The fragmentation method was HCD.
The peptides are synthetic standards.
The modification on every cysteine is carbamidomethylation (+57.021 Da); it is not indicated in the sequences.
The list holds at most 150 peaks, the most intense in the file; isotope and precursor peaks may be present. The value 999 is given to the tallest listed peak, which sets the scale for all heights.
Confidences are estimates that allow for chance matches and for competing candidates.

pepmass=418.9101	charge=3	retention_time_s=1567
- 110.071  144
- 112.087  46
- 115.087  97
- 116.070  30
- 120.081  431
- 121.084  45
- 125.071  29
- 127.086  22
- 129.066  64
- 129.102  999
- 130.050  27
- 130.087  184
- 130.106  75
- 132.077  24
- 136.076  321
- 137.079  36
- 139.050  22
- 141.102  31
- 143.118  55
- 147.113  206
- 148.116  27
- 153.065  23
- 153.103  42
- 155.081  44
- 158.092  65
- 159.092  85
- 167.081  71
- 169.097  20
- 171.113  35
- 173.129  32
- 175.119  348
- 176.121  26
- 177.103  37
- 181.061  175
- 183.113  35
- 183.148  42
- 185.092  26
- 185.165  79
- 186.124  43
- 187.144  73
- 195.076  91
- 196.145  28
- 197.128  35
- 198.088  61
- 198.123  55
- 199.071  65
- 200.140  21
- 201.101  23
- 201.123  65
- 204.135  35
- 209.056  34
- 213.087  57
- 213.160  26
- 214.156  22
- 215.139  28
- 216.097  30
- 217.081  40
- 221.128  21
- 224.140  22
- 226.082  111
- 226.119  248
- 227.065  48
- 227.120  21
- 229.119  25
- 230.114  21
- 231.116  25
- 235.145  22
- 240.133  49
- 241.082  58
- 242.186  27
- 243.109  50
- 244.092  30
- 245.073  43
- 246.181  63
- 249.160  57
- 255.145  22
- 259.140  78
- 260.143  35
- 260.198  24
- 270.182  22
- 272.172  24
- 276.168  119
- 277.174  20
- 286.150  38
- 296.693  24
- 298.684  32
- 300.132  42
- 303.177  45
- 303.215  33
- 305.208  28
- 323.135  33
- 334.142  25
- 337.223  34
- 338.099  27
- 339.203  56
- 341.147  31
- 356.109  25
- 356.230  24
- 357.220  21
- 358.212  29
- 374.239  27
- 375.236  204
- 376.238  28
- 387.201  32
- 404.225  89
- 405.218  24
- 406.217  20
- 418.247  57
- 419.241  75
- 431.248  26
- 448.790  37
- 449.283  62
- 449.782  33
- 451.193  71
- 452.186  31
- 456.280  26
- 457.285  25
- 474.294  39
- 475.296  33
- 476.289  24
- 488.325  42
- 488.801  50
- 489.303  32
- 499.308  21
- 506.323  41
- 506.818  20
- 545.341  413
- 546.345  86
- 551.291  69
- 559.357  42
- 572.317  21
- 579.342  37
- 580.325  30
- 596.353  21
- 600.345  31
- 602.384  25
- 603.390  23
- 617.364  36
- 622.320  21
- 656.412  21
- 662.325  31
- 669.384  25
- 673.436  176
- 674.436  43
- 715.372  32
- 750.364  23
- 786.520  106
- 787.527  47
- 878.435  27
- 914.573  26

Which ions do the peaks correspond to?
175.12 y1 +R, 276.17 y2 +T, 375.24 y3 +V, 488.33 y4 +I, 545.34 y5 +G, 673.44 y6 +K, 337.22 y6++, 786.52 y7 +L, 914.57 y8 +Q, 506.32 y9++ +P, 244.09 b2 +QD, 341.15 b3 +P, 158.09 y1-NH3, 259.14 y2-NH3, 357.22 y3-H2O, 358.21 y3-NH3, 656.41 y6-NH3, 448.79 y8-H2O++, 449.28 y8-NH3++, 226.08 b2-H2O, 227.07 b2-NH3, 323.14 b3-H2O, 451.19 b4-H2O, 452.19 b4-NH3, 216.10 a2, 270.18 GIV internal, 339.20 PQL internal, 112.09 imm R-NH3, 176.12 y1 M+1, 277.17 y2 M+1, 376.24 y3 M+1, 449.78 y8-NH3++ M+1, 546.35 y5 M+1, 674.44 y6 M+1, 787.53 y7 M+1

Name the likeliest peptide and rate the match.
QDPQLKGIVTR (very high)

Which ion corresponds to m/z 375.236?
m/z 375.236 represents y3, namely the last 3 residues (VTR), charge 1+.

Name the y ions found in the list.
y1, y2, y3, y4, y5, y6, y7, y8 and y9.

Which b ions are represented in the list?
b2 and b3.